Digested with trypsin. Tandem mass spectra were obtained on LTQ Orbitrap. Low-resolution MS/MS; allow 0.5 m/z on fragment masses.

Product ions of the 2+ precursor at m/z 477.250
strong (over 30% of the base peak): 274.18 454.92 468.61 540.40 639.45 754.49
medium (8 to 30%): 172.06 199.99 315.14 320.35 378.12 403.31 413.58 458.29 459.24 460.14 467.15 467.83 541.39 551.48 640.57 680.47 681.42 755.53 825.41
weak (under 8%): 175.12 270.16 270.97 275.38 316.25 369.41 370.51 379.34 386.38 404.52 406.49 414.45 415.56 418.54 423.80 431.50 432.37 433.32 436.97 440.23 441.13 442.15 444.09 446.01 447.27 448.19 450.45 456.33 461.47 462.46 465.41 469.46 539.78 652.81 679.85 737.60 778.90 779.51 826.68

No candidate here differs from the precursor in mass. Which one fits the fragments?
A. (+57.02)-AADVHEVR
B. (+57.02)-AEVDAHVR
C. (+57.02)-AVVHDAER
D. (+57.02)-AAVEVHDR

A fits best. The number of matched b and y ions is 17 for A, 6 for B, 4 for C and 7 for D.

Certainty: fairly confident
Matched peaks: 175.12 [y1], 274.18 [y2], 403.31 [y3], 540.40 [y4], 639.45 [y5], 320.35 [y5++], 754.49 [y6], 378.12 [y6++], 825.41 [y7], 413.58 [y7++], 199.99 [b2], 315.14 [b3], 551.48 [b5], 680.47 [b6], 779.51 [b7], 172.06 [a2], 468.61 [parent-H2O++], 541.39 [y4 isotope], 640.57 [y5 isotope], 681.42 [b6 isotope], 755.53 [y6 isotope]